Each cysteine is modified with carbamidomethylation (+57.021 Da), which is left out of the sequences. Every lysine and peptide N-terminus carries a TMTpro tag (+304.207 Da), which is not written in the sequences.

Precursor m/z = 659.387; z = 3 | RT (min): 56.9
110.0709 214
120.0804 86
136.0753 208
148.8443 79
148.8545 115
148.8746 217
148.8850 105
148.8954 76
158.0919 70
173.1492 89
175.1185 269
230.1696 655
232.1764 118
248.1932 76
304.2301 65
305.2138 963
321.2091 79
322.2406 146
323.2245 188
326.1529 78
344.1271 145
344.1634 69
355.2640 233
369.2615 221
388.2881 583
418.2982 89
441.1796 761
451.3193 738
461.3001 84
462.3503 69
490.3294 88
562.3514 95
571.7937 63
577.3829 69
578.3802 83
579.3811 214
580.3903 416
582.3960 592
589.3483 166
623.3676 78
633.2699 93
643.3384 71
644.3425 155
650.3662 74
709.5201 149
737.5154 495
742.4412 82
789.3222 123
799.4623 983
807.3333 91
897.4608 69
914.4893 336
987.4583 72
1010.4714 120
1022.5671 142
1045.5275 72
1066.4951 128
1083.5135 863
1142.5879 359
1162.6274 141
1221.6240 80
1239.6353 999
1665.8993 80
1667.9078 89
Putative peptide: KPPMN[+0.9840]GYQK
Estimated confidence: almost certain
Other possibilities: none
Modifications: deamidation on N5
Molecular formula: C71[13C]21H149N15[15N]6O23S
Calculated mass: 1975.1383 Da
Intensity explained: 49%
Protein: Nucleolar transcription factor 1 (Ubtf, P25976)
Position in protein: 569-577
Taxon: Mus musculus
Neutral mass: 1975.139 Da
Order taken from the database: none
Peak labels: 136.0753 -> immonium Y, 305.2138 -> tag ion, 326.1529 -> int. PPM, 344.1271 -> int. PMN[+0.9840], 369.2615 -> b1 2+, 441.1796 -> int. PPMN[+0.9840], 451.3193 -> y1, 562.3514 -> y2-NH3, 571.7937 -> y7 2+, 579.3811 -> y2, 589.3483 -> b5 2+, 709.5201 -> a1, 737.5154 -> b1, 742.4412 -> y3, 799.4623 -> y4, 897.4608 -> y5-NH3, 914.4893 -> y5, 1045.5275 -> y6, 1142.5879 -> y7, 1239.6353 -> y8

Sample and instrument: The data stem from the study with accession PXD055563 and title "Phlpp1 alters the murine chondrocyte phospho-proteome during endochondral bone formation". Derived from Mus musculus. The sample: material: chondrocytes; extract: total protein (unenriched); fraction: 02. The sample was digested using trypsin. Measurements were performed with Orbitrap Fusion Lumos as the instrument.